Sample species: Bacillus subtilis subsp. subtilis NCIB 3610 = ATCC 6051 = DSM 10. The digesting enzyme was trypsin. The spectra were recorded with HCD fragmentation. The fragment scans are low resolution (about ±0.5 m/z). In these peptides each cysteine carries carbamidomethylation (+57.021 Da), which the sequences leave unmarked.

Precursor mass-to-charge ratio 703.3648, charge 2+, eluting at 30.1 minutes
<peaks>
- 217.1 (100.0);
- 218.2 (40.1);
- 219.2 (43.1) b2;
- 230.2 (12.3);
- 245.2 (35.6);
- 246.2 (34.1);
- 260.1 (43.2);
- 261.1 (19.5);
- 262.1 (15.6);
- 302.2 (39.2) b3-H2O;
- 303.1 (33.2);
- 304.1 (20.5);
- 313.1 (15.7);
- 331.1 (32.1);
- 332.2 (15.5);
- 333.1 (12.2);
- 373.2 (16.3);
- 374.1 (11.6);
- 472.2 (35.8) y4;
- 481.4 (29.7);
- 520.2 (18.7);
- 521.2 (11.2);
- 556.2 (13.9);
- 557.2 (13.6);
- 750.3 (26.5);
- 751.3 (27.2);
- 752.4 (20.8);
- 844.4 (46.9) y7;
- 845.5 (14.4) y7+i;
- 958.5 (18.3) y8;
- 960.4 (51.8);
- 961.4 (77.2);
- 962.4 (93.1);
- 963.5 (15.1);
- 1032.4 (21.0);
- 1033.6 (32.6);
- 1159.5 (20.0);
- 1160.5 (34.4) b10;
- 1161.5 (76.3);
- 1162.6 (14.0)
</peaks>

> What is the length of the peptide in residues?
It contains 12 residues.

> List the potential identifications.
  AFTQNPFKPEAR - 99%

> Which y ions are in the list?
y4, y7 and y8.